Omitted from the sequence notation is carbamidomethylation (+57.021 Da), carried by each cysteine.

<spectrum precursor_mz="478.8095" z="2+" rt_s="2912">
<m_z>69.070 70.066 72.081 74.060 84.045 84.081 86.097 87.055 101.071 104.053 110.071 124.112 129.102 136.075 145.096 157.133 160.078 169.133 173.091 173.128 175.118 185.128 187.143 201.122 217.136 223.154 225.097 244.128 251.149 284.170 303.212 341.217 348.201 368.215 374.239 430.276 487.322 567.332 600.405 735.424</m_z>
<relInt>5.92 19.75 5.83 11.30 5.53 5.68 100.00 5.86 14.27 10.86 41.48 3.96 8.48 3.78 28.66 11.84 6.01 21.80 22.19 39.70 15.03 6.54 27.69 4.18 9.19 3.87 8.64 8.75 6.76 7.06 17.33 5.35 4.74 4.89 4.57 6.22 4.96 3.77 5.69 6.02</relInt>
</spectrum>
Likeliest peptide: TAAIILNIK
Confidence: 0.99
Elemental formula: C44H81N11O12
Theoretical neutral mass: 955.6066 Da
Mass error: -2.3 ppm
Explained intensity: 40%
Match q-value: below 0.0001
Protein: Outer membrane protein assembly factor BamA (NITMOv2_3540, A0A0K2GH52)
Precursor neutral mass: 955.604 Da
Peaks accounted for: 74.060 is a1, 84.081 is imm. K-NH3, 86.097 is imm. L/I, 87.055 is imm. N, 129.102 is y1-H2O, 145.096 is a2, 173.091 is b2, 244.128 is b3, 341.217 is int(ILN), 374.239 is y3, 487.322 is y4, 600.405 is y5

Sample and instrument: Species sampled: Nitrospira moscoviensis. Digest: trypsin. Note that the instrument was Q Exactive.